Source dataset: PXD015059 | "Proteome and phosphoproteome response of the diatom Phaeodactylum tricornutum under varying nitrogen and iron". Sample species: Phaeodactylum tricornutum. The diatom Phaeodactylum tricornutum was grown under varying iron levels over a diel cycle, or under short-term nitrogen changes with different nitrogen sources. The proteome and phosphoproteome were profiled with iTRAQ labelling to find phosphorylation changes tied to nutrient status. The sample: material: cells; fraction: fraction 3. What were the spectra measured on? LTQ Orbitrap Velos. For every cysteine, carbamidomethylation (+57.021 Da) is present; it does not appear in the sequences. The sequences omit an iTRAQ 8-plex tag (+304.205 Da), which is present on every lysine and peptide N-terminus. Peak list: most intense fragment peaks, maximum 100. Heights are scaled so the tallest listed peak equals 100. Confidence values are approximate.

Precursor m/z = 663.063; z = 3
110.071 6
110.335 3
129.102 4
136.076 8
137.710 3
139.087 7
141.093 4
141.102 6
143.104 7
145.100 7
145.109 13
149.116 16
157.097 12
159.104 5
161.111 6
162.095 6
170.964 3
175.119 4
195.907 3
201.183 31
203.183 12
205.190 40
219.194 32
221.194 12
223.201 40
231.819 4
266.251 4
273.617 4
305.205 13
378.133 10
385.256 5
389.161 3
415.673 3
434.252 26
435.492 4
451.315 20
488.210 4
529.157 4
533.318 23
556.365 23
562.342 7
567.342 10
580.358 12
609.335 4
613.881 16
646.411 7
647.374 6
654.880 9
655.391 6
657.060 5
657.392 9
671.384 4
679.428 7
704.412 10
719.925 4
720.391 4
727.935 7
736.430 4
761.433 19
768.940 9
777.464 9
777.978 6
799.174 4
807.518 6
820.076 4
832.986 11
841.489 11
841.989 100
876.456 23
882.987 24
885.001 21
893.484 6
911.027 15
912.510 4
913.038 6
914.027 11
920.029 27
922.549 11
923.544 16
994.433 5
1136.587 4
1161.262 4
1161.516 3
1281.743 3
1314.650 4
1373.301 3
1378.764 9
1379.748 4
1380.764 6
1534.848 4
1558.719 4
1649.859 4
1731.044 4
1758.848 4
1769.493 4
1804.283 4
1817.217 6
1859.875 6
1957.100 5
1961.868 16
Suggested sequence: EVLDDKVEK
Estimated confidence: firm
Modified residues: only the fixed ones
Order not fixed by the main ion series: none
Peak assignments: 434.25 -> b1, 451.32 -> y1, 533.32 -> b2, 556.37 -> y4²⁺, 562.34 -> y2-H2O, 580.36 -> y2, 613.88 -> y5²⁺, 646.41 -> b3, 654.88 -> b6²⁺, 655.39 -> b6²⁺ M+1, 657.06 -> parent-H2O³⁺, 657.39 -> parent-NH3³⁺, 671.38 -> y6²⁺, 679.43 -> y3, 704.41 -> b7²⁺, 727.94 -> y7²⁺, 761.43 -> b4, 768.94 -> b8²⁺, 777.46 -> y8²⁺, 777.98 -> y8²⁺ M+1, 876.46 -> b5